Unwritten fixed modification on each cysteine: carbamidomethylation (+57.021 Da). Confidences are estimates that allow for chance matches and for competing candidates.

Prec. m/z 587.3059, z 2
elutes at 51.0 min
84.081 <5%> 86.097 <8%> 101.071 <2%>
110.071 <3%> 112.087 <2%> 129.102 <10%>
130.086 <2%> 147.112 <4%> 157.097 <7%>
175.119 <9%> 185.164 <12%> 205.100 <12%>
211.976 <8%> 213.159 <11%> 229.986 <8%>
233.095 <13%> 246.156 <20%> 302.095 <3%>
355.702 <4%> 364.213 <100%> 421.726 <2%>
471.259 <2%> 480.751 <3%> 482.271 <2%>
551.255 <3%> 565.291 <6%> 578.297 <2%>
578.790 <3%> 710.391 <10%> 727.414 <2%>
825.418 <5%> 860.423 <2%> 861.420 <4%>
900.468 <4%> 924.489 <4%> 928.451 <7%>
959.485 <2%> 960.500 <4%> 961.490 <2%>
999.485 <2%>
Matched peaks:
y1 +R: 175.12
y2 +A: 246.16
y6: 727.41
y6^2+: 364.21
y7^2+ +D: 421.73
y8^2+ +V: 471.26
b2 +TM: 233.10
b8: 928.45
b9 +A: 999.49
y6-NH3: 710.39
y6-NH3^2+: 355.70
y7-NH3: 825.42
y8-NH3: 924.49
a2: 205.10
parent-H2O^2+: 578.30
parent-NH3^2+: 578.79
int(PVRE): 482.27
immonium R-NH3: 112.09
First choice: TMVDPVREAR - 99%
Modifications: none
Chemical formula: C48H84N16O16S
Precursor error: +0.0 ppm
Intensity explained: 64%
Backbone bonds with an ion: 5 of 9
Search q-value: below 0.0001

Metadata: The study's record names Homo sapiens and Mus musculus. The digestion used trypsin. Acquired on Q Exactive.